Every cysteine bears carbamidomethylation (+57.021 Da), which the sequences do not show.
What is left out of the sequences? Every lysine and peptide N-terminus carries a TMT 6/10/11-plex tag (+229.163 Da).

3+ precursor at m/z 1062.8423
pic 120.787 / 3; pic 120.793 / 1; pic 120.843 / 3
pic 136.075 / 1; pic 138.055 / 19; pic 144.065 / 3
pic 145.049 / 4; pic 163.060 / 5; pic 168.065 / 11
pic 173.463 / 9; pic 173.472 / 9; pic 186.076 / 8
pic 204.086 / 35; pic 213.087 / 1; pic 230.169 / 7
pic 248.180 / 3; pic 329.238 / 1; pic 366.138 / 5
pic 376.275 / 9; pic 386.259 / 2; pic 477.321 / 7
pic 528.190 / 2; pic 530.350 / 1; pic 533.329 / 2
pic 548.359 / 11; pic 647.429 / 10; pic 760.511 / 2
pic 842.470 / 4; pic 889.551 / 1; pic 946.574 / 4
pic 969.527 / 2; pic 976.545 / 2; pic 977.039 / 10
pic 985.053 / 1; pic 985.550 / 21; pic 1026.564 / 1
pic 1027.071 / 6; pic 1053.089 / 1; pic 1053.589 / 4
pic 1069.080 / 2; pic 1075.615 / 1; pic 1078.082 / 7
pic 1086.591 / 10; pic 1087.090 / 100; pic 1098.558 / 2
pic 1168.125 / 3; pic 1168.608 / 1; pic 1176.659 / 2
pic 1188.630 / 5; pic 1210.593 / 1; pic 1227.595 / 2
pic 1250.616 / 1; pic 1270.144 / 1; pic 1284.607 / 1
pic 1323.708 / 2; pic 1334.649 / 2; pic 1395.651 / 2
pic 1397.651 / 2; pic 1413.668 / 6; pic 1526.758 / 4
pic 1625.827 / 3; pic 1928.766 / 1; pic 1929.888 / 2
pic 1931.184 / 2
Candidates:
  GVFN[+1216.4229]FTEGEIVATK | 0.90
PTMs: an N-glycan of composition HexNAc2Hex5 on N4
Elemental formula: C131[13C]8H222N20[15N]2O61
Intensity explained: 68%
From protein: Beta-xylanase (CTHT_0039870, G0S8P5)
Organism: Chaetomium thermophilum
Residues the ladder does not order: G1-V2, N4-F5
Assignments:
1087.090 Y1^2
204.086 ox HexNAc
985.550 Y0^2
138.055 ox HexNAc fragment
168.065 ox HexNAc-2H2O
548.359 y3
647.429 y4
376.275 y1
186.076 ox HexNAc-H2O
230.169 whole tag
477.321 y2
1188.630 Y2^2
366.138 ox HexHexNAc
946.574 y7
144.065 ox HexNAc fragment
760.511 y5
533.329 b3
386.259 b2
528.190 ox Hex2HexNAc
1176.659 y9
889.551 y6
1210.593 b9
530.350 y3-H2O
1075.615 y8

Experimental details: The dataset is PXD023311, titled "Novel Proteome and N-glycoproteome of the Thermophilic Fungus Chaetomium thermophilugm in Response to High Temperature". The sample was sourced from Thermochaetoides thermophila. Sample conditions: strain: CGMCC 3.17990; material: mycelium; medium: CCM medium; time: 3 days growth; temperature: 30, 50 and 55 °C mixed in one TMT set; fraction: 4. The proteins were cleaved with trypsin. The instrument in this experiment was Q Exactive Plus; ions were fragmented by HCD.